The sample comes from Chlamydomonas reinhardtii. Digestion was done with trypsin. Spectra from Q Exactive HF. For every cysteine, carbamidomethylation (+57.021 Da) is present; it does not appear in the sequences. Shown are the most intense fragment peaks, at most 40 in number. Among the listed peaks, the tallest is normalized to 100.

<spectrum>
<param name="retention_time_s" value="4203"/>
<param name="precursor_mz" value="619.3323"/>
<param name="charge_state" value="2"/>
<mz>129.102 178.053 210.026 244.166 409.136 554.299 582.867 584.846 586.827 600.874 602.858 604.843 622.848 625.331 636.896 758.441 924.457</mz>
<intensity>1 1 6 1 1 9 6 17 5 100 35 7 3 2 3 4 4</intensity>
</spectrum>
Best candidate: LTVGNQAPYFK
Estimated probability: 90%
Modified residues: none
Molecular formula: C58H88N14O16
Calculated monoisotopic mass: 1236.6503 Da
Error: -0.2 ppm
Cleavages seen: 3 of 10
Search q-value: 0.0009
Neutral mass: 1236.650 Da
Residues whose order the peaks leave open: L1-V3, G4-Q6, P8-K11
Peak labels: 554.299 [y_4] | 625.331 [y_5] | 924.457 [y_8] | 129.102 [y_1-H2O]